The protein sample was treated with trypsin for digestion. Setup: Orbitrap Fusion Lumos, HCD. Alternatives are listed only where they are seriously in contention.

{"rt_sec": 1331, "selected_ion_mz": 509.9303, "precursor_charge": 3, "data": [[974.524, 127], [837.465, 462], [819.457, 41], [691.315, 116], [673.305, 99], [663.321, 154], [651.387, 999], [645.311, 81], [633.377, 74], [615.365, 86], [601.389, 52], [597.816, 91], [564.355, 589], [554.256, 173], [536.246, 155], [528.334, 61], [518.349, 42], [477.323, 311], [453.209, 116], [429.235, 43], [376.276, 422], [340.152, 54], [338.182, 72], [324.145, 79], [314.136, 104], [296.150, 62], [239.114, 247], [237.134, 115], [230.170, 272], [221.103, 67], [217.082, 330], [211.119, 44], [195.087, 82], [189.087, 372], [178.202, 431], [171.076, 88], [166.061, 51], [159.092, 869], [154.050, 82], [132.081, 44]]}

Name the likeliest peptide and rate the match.
SEVHTHWSSTK(tmt)
Chance of being right: 0.99

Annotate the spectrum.
159.09 is imm(W); 189.09 is a2; 211.12 is int(HT-CO); 217.08 is b2; 221.10 is int(HT-H2O); 230.17 is intact tag; 237.13 is int(VH); 239.11 is int(HT); 296.15 is int(HW-CO); 324.15 is int(HW); 338.18 is int(VHT); 376.28 is y1; 453.21 is b4; 477.32 is y2; 536.25 is b5-H2O; 554.26 is b5; 564.36 is y3; 597.82 is y8-H2O(2+); 633.38 is y4-H2O; 651.39 is y4; 663.32 is a6; 673.31 is b6-H2O; 691.32 is b6; 819.46 is y5-H2O; 837.47 is y5; 974.52 is y6

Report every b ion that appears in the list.
b2, b4, b5 and b6.